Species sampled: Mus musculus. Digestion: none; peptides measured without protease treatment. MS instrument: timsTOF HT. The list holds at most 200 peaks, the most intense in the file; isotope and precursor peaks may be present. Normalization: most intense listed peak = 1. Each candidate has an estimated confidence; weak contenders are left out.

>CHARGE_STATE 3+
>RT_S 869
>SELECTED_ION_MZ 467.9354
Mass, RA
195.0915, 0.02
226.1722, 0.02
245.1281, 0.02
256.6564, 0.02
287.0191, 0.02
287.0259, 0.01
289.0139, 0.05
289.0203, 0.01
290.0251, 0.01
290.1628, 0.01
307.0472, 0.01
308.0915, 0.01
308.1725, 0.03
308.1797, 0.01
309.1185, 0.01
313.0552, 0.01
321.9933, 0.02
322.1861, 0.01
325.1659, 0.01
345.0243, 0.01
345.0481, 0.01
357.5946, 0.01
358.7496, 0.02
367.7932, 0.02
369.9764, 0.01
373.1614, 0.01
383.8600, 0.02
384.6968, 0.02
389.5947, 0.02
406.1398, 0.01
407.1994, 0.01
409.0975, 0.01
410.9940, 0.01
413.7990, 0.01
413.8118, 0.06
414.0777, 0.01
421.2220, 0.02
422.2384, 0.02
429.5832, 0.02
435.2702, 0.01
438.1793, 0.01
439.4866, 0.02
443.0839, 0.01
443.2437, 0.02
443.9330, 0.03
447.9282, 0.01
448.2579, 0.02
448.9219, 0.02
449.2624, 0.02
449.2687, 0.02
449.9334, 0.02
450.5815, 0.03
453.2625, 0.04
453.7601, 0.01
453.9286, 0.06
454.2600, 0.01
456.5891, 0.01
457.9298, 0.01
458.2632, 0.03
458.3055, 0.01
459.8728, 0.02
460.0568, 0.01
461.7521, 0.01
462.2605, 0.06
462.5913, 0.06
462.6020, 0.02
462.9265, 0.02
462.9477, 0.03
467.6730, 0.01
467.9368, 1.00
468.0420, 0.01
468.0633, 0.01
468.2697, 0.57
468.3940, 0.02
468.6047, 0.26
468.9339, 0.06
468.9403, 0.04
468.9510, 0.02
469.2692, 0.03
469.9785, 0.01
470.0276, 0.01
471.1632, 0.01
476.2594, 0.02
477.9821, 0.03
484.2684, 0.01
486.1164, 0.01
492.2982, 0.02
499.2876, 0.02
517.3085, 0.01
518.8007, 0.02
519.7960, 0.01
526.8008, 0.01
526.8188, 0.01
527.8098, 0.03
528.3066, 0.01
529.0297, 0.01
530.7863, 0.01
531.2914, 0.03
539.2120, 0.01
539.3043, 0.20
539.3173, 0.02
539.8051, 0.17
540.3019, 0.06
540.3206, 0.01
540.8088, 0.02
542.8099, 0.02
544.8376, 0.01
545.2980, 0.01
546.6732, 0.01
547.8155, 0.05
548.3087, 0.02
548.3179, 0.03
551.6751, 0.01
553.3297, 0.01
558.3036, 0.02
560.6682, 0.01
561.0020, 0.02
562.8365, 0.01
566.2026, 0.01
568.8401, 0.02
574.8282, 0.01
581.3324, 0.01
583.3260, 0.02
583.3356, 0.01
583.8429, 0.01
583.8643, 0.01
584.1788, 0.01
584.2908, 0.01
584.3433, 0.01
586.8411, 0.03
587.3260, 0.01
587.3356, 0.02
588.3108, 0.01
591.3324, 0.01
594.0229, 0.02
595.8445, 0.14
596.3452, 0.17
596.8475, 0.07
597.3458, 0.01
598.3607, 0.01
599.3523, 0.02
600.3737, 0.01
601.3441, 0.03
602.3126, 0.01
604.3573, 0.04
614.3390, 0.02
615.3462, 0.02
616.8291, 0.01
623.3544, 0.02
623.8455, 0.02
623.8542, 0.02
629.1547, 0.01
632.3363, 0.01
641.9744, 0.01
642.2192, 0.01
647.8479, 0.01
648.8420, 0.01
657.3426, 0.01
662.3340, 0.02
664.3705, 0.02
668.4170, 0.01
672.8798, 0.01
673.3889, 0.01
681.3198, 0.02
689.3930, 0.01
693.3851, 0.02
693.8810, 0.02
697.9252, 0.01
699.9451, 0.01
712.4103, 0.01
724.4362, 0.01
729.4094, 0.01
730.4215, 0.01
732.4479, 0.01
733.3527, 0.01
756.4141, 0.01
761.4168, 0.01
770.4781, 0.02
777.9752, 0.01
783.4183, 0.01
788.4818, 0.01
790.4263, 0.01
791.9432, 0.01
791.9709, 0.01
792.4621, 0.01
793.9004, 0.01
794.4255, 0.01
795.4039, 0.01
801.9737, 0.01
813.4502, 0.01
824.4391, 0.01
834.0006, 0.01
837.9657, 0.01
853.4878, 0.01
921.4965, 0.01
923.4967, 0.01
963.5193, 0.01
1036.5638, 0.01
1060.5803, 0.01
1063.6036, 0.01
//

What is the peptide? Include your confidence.
GHLPRSYRLFR
Match probability: 99%

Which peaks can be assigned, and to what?
b2 = 195.09; b3-H2O = 290.16; b3 = 308.17; y2 = 322.19; y3 = 435.27; precursor-NH3^3 = 462.26; precursor-NH3^3 13C = 462.59; precursor-NH3^3 13C2 = 462.93; precursor^3 = 467.94; precursor^3 13C = 468.27; precursor^3 13C2 = 468.60; precursor^3 13C3 = 468.94; b8^2 = 484.27; y7^2 = 499.29; y8-NH3^2 = 539.30; y8-NH3^2 13C = 539.81; y8-NH3^2 13C2 = 540.30; y8-NH3^2 13C3 = 540.81; y8^2 = 547.82; y8^2 13C = 548.32; y9-NH3^2 = 595.84; y9-NH3^2 13C = 596.35; y9-NH3^2 13C2 = 596.85; y9-NH3^2 13C3 = 597.35; y9^2 = 604.36; b10^2 = 614.34; y10-NH3^2 = 664.37; y10^2 = 672.88; y6-NH3 = 824.44

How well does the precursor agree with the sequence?
The calculated m/z comes out at 467.9336, for an error of +3.9 ppm.